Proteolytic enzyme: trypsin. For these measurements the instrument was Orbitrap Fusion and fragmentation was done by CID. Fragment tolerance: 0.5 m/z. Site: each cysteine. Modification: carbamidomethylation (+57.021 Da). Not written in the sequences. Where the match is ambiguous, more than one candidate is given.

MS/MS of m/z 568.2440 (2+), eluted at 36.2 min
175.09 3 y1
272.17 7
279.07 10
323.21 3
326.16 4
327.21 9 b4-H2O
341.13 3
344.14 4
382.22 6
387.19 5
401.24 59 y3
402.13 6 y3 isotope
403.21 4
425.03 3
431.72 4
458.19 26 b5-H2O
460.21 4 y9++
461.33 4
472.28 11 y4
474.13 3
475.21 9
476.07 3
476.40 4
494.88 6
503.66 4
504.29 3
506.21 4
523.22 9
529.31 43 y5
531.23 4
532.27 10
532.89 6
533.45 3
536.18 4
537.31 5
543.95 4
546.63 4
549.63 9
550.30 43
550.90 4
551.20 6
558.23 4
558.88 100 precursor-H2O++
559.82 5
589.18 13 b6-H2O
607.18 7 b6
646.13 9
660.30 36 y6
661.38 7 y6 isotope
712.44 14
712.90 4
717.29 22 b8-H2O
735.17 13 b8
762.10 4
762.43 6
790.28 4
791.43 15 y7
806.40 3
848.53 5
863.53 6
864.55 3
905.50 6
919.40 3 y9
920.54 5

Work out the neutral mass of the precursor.
That works out to 1134.473 Da: (m/z − 1.00728) × 2.

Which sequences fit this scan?
ESAGMMGAPER [near certain]

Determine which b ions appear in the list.
b6 and b8.

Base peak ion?
The peak at m/z 558.88 is assigned to precursor-H2O++, which represents the whole peptide after loss of water.